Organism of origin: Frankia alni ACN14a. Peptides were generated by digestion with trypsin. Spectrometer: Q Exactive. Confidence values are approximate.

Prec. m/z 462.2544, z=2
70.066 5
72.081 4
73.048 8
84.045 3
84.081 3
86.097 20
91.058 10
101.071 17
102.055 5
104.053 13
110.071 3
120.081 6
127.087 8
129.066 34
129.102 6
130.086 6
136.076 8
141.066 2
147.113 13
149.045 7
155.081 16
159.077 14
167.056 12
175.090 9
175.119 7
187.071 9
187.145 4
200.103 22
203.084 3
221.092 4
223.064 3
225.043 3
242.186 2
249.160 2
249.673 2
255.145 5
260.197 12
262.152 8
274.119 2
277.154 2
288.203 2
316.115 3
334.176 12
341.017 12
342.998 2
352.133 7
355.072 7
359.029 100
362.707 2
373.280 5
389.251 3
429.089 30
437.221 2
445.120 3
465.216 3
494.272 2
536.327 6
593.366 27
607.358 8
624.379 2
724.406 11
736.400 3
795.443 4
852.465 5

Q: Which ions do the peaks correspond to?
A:
  84.08 K-NH3 immonium
  86.10 L/I immonium
  101.07 a2
  104.05 M immonium
  129.07 b2
  129.10 y1-H2O
  130.09 y1-NH3
  136.08 Y immonium
  147.11 y1
  200.10 b3
  242.19 y2-H2O
  260.20 y2
  334.18 int. GYL
  352.13 int. MGY
  362.71 y6++
  373.28 y3
  465.22 int. MGYL
  593.37 y5
  724.41 y6
  795.44 y7
  852.47 y8

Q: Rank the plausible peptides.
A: AGAMGYLLK (confidence 0.99)

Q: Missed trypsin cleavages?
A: No site was missed.

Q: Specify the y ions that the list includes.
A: y1, y2, y3, y5, y6, y7 and y8.